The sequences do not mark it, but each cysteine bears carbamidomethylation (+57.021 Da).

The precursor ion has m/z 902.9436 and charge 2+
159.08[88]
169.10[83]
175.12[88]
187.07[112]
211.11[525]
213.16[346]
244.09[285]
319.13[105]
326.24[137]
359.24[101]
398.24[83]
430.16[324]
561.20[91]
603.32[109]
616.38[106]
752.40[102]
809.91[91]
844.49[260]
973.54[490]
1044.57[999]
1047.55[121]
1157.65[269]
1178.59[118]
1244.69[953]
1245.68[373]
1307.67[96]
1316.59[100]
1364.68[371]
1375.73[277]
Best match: DADQMSIAEVEKELAR
Probability correct: 99%
Molecular formula: C74H125N21O29S | Theoretical neutral mass: 1803.8673 Da | Mass error: +3.0 ppm | Cleavages seen: 11 of 15 | From protein: Dihydrolipoyllysine-residue succinyltransferase component of 2-oxoglutarate dehydrogenase complex (sucB, Q57AX6) | Residues: 289-304 | Organism: Brucella abortus | Precursor neutral mass: 1803.873 Da
Explained peaks: 175.12 y1 +R, 359.24 y3 +LA, 616.38 y5 +KE, 844.49 y7 +VE, 973.54 y8 +E, 1044.57 y9 +A, 1157.65 y10 +I, 1244.69 y11 +S, 1375.73 y12 +M, 752.40 y13 2+ +Q, 809.91 y14 2+ +D, 187.07 b2 +DA, 430.16 b4 +DQ, 561.20 b5 +M, 159.08 a2, 244.09 internal DQ

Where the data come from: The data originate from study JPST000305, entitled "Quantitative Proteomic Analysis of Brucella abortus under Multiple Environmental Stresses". Source species: Brucella abortus. The sample: strain: 104-M; material: cells. Digest: trypsin. MS/MS acquired on Q Exactive.